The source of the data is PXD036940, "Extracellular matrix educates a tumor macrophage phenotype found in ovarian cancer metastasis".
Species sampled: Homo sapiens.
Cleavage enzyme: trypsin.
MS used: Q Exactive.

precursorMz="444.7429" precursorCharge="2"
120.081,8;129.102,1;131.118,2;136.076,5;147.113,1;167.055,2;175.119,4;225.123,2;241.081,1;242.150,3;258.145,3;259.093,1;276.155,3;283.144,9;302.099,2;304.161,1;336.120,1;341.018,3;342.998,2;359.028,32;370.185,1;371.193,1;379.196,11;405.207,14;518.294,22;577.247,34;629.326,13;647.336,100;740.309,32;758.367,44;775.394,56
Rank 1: IQEITER - favoured, 65%; or IQELTER - outside chance, 35%
Mass alone cannot separate the I and L versions.
Labelled peaks for the leading candidate:
* 175.119 = y1
* 304.161 = y2
* 405.207 = y3
* 518.294 = y4
* 647.336 = y5
* 775.394 = y6
* 242.150 = b2
* 371.193 = b3
* 629.326 = y5-H2O
* 758.367 = y6-NH3
* 379.196 = y6-H2O^2
* 225.123 = b2-NH3